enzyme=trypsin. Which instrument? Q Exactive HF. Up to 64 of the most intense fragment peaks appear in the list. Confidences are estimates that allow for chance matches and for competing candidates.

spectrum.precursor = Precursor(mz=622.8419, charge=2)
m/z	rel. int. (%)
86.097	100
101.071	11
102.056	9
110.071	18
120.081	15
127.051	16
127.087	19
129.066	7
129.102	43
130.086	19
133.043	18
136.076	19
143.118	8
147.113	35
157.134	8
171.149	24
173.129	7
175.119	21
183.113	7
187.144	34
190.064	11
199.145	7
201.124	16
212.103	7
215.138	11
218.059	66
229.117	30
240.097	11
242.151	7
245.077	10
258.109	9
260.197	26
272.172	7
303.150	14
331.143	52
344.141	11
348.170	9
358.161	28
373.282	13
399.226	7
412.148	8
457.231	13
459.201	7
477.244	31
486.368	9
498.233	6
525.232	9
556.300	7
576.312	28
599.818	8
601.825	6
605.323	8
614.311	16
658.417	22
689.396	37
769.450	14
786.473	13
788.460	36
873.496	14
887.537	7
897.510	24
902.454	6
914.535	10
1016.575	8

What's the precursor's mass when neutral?
The expression (m/z − 1.00728) × 2 evaluates to 1243.669 Da.

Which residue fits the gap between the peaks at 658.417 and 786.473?
The distance between the peaks is 128.056, which fits the residue mass of glutamine (Q), 128.059.

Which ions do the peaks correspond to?
m/z 147.11: y1 +K
m/z 260.20: y2 +L
m/z 373.28: y3 +I
m/z 486.37: y4 +I
m/z 658.42: y6 +GD
m/z 786.47: y7 +Q
m/z 914.54: y8 +Q
m/z 218.06: b2 +C[Carbamidomethyl]G
m/z 331.14: b3 +L
m/z 459.20: b4 +Q
m/z 129.10: y1-H2O
m/z 130.09: y1-NH3
m/z 769.45: y7-NH3
m/z 897.51: y8-NH3
m/z 133.04: a1
m/z 190.06: a2
m/z 303.15: a3
m/z 399.23: int. GDII
m/z 86.10: immonium L/I
m/z 101.07: immonium Q

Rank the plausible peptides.
1) C[Carbamidomethyl]GLQQGDIILK	0.90

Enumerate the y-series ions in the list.
y1, y2, y3, y4, y6, y7 and y8.